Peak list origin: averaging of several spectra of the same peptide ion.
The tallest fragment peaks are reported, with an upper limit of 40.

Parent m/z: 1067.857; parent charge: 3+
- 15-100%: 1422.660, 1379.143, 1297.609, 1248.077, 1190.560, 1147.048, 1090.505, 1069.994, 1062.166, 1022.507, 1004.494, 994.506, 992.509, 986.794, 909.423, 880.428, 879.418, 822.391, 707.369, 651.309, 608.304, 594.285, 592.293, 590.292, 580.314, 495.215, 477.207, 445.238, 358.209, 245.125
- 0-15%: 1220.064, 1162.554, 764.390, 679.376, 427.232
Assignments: 594.29 [y5], 651.31 [y6 +G], 764.39 [y7 +L], 879.42 [y8 +D], 992.51 [y9 +L], 1090.51 [y20^2], 1147.05 [y21^2 +L], 1190.56 [y22^2 +S], 1248.08 [y23^2 +D], 1297.61 [y24^2 +V], 1379.14 [y25^2 +Y], 1422.66 [y26^2 +S], 245.13 [b2 +ML], 358.21 [b3 +I], 445.24 [b4 +S], 608.30 [b5 +Y], 707.37 [b6 +V], 822.39 [b7 +D], 909.42 [b8 +S], 1022.51 [b9 +L], 1069.99 [b19^2], 427.23 [b4-H2O], 590.29 [b5-H2O], 1004.49 [b9-H2O], 580.31 [a5], 679.38 [a6], 994.51 [a9], 1062.17 [prec-NH3^3]
Top hit: MLISYVDSLPTGDEHGLFYALDLGGTNFR
Posterior probability: 99%
Also possible: none in contention
Modifications: none
Formula: C145H217N35O45S
Order not fixed by the main ion series: M1-L2, P10-Y19, G25-R29

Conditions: Source organism: Zea mays. Fragmented by CID.